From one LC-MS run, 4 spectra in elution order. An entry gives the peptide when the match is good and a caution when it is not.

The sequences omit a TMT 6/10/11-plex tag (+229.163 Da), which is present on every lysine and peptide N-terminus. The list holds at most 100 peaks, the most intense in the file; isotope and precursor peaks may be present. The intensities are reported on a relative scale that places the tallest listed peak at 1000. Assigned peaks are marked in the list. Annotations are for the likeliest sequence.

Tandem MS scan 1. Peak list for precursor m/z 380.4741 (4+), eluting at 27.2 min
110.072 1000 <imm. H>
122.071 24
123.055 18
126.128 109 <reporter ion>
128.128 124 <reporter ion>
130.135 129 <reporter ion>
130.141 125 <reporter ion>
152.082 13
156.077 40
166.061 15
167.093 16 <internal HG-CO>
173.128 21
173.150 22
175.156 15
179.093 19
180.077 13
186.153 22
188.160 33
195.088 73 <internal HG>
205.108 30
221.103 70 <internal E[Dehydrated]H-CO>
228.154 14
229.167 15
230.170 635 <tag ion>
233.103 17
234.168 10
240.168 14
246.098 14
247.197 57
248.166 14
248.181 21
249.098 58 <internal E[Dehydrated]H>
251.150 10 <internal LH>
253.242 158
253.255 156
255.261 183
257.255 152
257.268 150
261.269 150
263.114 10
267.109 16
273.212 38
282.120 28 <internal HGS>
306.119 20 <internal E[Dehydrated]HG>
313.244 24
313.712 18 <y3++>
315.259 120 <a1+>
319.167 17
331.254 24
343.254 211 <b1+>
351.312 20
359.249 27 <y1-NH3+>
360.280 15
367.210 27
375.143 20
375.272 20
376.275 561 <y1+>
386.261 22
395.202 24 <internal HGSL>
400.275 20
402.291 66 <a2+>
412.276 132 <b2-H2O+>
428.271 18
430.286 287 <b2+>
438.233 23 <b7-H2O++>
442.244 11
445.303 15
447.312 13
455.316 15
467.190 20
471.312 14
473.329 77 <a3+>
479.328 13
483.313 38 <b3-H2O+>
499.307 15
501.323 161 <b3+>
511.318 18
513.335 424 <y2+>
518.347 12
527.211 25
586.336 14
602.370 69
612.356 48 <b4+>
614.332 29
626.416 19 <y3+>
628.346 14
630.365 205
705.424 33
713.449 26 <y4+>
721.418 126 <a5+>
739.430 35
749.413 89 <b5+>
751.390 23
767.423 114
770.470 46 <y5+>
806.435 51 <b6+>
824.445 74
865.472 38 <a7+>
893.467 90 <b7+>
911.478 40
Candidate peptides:
1. LSAE[Dehydrated]HGSLHK (fair)
2. LSAEHGS[Dehydrated]LHK (speculative)
The site of the modification is ambiguous.

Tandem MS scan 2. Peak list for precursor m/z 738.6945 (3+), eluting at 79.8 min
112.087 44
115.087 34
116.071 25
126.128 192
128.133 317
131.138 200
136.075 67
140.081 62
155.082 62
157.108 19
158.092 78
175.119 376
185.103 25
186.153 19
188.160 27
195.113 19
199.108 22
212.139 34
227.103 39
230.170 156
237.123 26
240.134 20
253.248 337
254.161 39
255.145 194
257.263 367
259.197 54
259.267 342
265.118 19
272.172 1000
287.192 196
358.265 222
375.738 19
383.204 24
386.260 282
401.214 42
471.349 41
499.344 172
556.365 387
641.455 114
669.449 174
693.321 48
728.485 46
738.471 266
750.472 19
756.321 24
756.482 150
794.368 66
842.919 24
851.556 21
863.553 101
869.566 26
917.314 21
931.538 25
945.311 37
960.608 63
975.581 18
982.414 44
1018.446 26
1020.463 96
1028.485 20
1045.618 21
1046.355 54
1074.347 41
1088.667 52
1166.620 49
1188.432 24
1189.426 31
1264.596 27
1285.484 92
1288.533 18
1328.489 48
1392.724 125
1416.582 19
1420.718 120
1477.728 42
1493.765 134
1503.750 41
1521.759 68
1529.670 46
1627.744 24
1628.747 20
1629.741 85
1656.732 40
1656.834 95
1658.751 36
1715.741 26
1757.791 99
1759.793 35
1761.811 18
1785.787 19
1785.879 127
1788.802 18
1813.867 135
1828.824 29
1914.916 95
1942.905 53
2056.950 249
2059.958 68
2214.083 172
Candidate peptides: unidentified

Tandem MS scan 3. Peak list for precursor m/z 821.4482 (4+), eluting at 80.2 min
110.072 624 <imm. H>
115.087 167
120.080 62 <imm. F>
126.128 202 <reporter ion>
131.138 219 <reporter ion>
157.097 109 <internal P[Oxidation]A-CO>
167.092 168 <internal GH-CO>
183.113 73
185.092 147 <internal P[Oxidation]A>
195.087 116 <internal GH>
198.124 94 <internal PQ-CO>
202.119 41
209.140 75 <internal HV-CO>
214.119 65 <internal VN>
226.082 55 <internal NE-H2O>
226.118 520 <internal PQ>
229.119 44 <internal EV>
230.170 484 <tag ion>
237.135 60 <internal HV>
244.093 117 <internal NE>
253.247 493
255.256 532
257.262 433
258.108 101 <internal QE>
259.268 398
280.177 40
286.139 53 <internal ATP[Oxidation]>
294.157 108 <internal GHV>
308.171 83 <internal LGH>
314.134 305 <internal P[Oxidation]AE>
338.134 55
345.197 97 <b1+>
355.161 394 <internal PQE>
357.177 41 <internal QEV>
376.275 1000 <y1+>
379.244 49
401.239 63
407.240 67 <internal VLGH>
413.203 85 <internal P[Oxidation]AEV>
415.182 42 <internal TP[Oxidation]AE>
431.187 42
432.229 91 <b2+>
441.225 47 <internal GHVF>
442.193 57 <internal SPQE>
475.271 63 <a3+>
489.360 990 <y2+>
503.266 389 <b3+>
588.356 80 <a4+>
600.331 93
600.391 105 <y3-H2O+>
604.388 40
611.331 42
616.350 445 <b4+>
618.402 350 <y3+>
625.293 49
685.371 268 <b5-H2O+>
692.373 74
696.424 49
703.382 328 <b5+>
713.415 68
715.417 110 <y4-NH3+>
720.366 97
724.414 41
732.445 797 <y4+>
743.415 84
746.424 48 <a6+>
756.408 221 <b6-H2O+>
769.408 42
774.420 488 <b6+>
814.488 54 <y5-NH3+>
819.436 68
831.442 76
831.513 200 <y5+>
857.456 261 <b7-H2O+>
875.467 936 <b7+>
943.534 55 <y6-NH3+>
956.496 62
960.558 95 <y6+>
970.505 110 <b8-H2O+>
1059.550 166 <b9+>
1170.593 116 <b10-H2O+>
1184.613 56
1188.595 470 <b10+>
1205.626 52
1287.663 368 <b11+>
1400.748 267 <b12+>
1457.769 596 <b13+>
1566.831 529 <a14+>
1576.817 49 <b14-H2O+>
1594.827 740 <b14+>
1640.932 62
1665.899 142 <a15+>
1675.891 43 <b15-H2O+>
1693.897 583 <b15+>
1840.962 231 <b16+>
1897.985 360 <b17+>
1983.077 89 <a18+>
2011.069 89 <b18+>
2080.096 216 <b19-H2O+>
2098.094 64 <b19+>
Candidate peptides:
1. DSAISATP[Oxidation]AEVLGHVFGLSPQEVNELK (fair)

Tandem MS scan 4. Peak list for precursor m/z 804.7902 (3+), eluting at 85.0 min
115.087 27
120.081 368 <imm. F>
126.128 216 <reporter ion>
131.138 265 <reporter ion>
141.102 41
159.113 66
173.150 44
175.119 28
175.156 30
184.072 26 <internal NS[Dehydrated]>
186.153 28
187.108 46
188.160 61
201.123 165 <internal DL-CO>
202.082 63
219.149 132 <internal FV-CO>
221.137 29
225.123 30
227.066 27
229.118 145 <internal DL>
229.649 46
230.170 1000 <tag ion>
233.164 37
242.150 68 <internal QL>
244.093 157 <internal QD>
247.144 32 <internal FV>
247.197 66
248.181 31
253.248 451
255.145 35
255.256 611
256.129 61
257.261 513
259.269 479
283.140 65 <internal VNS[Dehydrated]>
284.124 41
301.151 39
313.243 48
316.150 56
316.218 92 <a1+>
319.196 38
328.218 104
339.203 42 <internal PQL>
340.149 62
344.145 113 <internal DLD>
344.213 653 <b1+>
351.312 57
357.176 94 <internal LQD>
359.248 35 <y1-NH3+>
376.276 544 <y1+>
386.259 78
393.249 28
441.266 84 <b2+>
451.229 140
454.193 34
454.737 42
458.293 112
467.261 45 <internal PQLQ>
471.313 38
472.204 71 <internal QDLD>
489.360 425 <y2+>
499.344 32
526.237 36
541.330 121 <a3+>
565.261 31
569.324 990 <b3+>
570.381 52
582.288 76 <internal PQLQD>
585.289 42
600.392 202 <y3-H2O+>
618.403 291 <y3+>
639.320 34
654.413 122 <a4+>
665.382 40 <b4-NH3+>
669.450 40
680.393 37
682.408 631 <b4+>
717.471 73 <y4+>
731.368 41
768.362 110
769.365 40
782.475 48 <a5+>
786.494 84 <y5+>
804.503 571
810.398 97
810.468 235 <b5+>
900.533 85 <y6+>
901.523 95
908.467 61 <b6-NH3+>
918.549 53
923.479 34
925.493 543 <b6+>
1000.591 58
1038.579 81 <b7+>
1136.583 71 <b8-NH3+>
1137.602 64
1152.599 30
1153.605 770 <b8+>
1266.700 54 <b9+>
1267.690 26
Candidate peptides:
1. NPQLQDLDIFVNS[Dehydrated]VEIK (tentative)

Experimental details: Source species: Lathyrus oleraceus subsp. oleraceus. Conditions of this sample: material: seed protein isolate. Proteolysis: trypsin. Acquisition was done on Q Exactive.